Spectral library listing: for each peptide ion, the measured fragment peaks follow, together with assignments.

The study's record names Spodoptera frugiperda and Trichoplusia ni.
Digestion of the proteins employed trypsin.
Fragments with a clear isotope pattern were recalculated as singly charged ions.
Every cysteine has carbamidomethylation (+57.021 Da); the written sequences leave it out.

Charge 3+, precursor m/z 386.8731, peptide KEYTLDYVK
120.080	12	?
129.103	73	y1-H2O
130.086	40	y1-NH3
136.076	53	imm(Y)
138.791	8	?
143.094	12	?
147.113	85	y1
157.042	35	?
167.118	16	?
173.254	8	?
175.119	95	?
178.236	39	?
184.072	13	?
185.038	22	?
192.617	9	?
197.128	13	?
235.145	11	?
240.134	11	b2-H2O
242.059	37	?
246.181	48	y2
251.103	38	?
255.109	19	?
258.145	12	b2
272.173	15	?
279.099	13	?
286.659	13	?
301.130	18	?
303.214	100	?
327.150	19	?
409.247	15	y3
418.241	23	?
421.207	15	b3
431.261	20	?
504.247	47	b4-H2O
522.262	19	b4
524.272	54	y4
588.346	38	?
676.379	16	?
Confidence: confident

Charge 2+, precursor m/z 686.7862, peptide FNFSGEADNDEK
120.072	3	?
120.081	82	imm(F)
129.103	2	y1-H2O
147.113	6	y1
166.654	2	?
166.930	1	?
175.086	4	?
178.235	9	?
181.116	2	?
187.070	2	int. GE
207.113	3	?
210.841	2	?
217.097	28	?
224.958	2	?
234.124	19	a2
245.093	29	b2-NH3
258.146	6	y2-H2O
260.196	3	?
261.198	4	?
262.119	100	b2
274.104	2	int. SGE
276.156	11	y2
305.538	2	?
327.204	23	?
345.101	2	int. DND
347.142	3	?
355.069	2	?
357.067	5	?
359.030	3	?
360.030	3	?
361.026	7	?
364.166	3	?
391.181	9	y3
399.280	3	?
409.189	6	b3
416.141	7	int. ADND
417.292	2	?
426.270	3	?
427.210	2	?
427.276	13	?
431.084	7	?
441.288	2	?
449.770	2	?
451.200	3	?
479.187	3	?
505.226	21	y4
516.359	7	?
620.255	21	y5
691.290	36	y6
757.468	3	?
820.330	8	y7
820.498	2	?
860.336	2	?
877.355	79	y8
946.372	6	y9-H2O
948.346	2	?
964.386	96	y9
1083.573	2	?
1093.438	4	y10-H2O
1111.456	67	y10
1208.468	3	?
1225.465	4	?
1226.498	6	?
1229.618	3	?
Confidence: confident